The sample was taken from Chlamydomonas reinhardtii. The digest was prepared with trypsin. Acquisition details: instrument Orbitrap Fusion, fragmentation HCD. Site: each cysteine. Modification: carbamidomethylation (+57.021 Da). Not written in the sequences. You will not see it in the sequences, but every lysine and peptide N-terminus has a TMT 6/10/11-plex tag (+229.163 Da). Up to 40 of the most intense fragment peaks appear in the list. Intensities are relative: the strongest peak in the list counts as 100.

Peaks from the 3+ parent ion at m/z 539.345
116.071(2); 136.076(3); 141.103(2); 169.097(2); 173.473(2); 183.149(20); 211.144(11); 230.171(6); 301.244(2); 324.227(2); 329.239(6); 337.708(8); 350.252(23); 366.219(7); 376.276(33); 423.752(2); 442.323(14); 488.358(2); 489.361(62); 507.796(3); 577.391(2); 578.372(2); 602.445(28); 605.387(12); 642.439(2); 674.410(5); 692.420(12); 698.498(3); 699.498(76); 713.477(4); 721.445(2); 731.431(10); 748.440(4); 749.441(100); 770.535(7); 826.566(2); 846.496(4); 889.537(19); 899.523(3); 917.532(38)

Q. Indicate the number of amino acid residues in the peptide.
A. The peptide is 11 residues long.

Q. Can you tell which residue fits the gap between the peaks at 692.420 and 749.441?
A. Between the peaks lies a gap of 57.021, matching glycine (G), for which the residue mass is 57.021.

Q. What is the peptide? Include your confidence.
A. VLYSGPAPLLK
Estimated probability: 99%

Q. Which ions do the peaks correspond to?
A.
immonium Y	136.076
internal-PA-CO	141.103
internal-PA	169.097
internal-PL-CO	183.149
internal-PL	211.144
tag ion	230.171
a1	301.244
internal-PLL	324.227
b1	329.239
y4^2+	350.252
y1	376.276
b2	442.323
y2	489.361
a3	577.391
y3	602.445
b3	605.387
b4-H2O	674.410
b4	692.420
y4	699.498
a5	721.445
b5-H2O	731.431
b5	749.441
y5	770.535
b6	846.496
a7	889.537
b7-H2O	899.523
b7	917.532

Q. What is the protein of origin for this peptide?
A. Uncharacterized protein (CHLRE_14g616650v5, A0A2K3CXM7), residues 551 to 561.